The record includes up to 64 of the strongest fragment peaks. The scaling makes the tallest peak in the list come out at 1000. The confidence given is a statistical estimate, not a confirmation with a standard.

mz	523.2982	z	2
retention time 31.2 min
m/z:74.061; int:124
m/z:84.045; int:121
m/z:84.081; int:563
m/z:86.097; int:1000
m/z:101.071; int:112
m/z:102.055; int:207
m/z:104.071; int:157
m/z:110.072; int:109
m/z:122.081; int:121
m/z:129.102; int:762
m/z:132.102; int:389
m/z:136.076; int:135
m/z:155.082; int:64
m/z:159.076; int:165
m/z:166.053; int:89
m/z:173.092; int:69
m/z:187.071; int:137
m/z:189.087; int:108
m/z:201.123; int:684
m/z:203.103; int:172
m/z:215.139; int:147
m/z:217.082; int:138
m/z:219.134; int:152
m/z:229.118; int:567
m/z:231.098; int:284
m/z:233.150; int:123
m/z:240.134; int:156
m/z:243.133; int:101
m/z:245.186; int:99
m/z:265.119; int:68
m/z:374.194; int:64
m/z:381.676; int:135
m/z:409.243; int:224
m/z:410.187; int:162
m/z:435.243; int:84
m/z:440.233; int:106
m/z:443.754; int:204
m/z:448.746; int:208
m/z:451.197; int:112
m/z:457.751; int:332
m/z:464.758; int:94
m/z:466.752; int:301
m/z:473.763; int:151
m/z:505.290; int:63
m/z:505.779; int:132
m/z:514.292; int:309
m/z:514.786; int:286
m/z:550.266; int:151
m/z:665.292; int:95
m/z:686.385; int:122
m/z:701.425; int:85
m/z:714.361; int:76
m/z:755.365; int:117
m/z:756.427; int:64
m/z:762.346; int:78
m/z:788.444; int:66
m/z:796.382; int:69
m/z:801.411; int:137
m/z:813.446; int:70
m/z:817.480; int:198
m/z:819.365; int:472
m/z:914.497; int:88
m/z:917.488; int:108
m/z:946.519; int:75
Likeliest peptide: KEKLEQGTL [0.90]
Molecular formula: C45H80N12O16; Calculated mass: 1044.5815 Da; Precursor error: +0.3 ppm; Explained intensity: 37%; Source protein: Nuclear body protein SP140-like protein (SP140L, Q9H930); Location: 316-324
Ions assigned: imm. T (74.061) | imm. E-H2O (84.045) | imm. K-NH3 (84.081) | imm. L/I (86.097) | imm. Q (101.071) | imm. E (102.055) | y1 (132.102) | y2-H2O (215.139) | y2 (233.150) | b2-H2O (240.134) | b8-H2O^2+ (448.746) | b8^2+ (457.751) | precursor-H2O^2+ (514.292) | precursor-NH3^2+ (514.786) | b6 (756.427) | y7 (788.444) | b7 (813.446) | b8 (914.497) | y8 (917.488)
Further peaks fit a co-eluting peptide: VEGPDVREM[Oxidation] (2+), giving y1 (166.053) | b2 (229.118) | y3 (451.197) | y4 (550.266) | y5 (665.292) | y6 (762.346) | y7 (819.365)

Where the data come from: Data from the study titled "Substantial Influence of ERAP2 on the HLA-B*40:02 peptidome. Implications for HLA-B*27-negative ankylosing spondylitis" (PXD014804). Sample from Homo sapiens. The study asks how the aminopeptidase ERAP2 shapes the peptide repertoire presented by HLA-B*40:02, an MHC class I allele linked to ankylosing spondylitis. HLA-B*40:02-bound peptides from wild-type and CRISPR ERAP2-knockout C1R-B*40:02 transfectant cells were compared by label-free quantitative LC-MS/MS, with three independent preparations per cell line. Recorded for this sample: strain: HMy2.C1R transfected with HLA-B*40:02; material: B lymphoblastoid cells; extract: HLA class I-bound peptides (W6/32 immunoaffinity, acid elution). Protease digestion: not performed. The fragmentation method was HCD, and the measurements were made on Q Exactive.